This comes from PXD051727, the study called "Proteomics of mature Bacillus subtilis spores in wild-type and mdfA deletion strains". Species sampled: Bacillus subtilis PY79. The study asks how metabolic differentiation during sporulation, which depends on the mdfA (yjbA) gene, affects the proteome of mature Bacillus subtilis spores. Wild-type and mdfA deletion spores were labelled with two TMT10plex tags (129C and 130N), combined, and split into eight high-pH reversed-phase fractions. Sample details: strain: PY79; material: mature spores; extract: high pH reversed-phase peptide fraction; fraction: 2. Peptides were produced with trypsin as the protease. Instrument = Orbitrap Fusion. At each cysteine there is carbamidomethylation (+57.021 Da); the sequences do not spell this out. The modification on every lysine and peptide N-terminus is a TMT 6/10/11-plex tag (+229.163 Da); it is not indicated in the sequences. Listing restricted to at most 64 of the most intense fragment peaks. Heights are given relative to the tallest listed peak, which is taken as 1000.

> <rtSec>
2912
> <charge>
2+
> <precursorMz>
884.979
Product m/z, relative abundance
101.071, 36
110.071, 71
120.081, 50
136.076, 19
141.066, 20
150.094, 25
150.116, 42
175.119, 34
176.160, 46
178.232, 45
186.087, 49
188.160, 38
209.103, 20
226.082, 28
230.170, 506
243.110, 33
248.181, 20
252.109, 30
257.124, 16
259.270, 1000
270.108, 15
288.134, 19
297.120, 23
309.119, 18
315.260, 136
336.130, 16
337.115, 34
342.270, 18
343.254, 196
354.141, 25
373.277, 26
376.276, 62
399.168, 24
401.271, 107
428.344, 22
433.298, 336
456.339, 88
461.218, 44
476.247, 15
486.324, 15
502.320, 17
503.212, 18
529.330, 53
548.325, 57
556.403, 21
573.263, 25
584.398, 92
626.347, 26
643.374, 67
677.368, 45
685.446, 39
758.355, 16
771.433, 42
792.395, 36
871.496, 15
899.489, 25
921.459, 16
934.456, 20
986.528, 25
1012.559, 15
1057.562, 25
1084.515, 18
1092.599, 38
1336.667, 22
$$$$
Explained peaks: [(376.276, "y1 +K"), (433.298, "y2 +G"), (548.325, "y3 +N[Deamidated]"), (677.368, "y4 +E"), (792.395, "y5 +D"), (343.254, "b1 +I"), (456.339, "b2 +I"), (584.398, "b3 +Q"), (685.446, "b4 +T"), (315.260, "a1"), (428.344, "a2"), (556.403, "a3"), (101.071, "immonium Q"), (136.076, "immonium Y"), (230.170, "tag ion")]
Proposed sequence: IIQTYQDEN[Deamidated]GK via the M+1 peak
Reliability: toss-up, 55%
Next best: IIQTYQ[Deamidated]DEN[Deamidated]GK - long shot, 30%
A deamidated peptide is hard to tell from a heavier isotope of the unmodified one.
Protein: Glutamine--fructose-6-phosphate aminotransferase [isomerizing] (glmS, P0CI73) | Protein's organism: Bacillus subtilis